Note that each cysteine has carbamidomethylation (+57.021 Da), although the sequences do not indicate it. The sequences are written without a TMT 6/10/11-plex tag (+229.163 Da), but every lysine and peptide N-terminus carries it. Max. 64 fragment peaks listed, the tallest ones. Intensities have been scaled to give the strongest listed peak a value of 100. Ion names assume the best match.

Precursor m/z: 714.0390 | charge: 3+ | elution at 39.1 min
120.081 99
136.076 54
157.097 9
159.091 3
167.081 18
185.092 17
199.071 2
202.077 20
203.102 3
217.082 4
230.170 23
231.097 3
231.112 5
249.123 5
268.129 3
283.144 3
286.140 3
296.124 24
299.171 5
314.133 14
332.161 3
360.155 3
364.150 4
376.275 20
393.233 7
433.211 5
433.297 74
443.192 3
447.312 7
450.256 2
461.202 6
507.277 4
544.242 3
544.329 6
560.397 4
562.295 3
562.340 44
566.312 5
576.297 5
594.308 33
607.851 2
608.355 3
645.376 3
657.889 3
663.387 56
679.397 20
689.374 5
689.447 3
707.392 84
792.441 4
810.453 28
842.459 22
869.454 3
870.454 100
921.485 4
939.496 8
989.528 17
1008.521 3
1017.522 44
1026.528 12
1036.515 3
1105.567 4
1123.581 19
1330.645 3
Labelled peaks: 376.275 [y1], 433.297 [y2], 562.340 [y3], 663.387 [y4], 810.453 [y5], 939.496 [y6], 1026.528 [y7], 1123.581 [y8], 562.295 [y8 2+], 393.233 [b1], 450.256 [b2], 507.277 [b3], 594.308 [b4], 707.392 [b5], 870.454 [b6], 1017.522 [b7], 1330.645 [b10], 544.329 [y3-H2O], 645.376 [y4-H2O], 792.441 [y5-H2O], 921.485 [y6-H2O], 1008.521 [y7-H2O], 1105.567 [y8-H2O], 576.297 [b4-H2O], 566.312 [a4], 679.397 [a5], 842.459 [a6], 989.528 [a7], 157.097 [internal PS-CO], 167.081 [internal PS-H2O], 185.092 [internal PS], 199.071 [internal SE-H2O], 203.102 [internal TE-CO], 217.082 [internal SE], 231.097 [internal TE], 231.112 [internal FT-H2O], 249.123 [internal FT], 296.124 [internal PSE-H2O], 314.133 [internal PSE], 332.161 [internal FPS], 364.150 [internal SEF], 461.202 [internal FPSE], 120.081 [F immonium], 136.076 [Y immonium], 230.170 [cleaved tag]
Top candidate: YGGSLYFPSEFTEGK
Probability: 0.99
Other contenders: none
Theoretical neutral mass: 2139.0930 Da
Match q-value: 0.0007
Protein: o-succinylbenzoate synthase (menC, A0A411DJ12)
Protein positions: 99-113
Observed mass: 2139.095 Da

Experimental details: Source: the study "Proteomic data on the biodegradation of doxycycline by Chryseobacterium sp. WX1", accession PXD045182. Organism of origin: Chryseobacterium sp. P567. Sample details: strain: WX1; material: cells; time: 24 h; medium: doxycycline degradation medium. The proteins were cleaved with trypsin. Fragmentation by HCD; spectra measured on Orbitrap Exploris 480.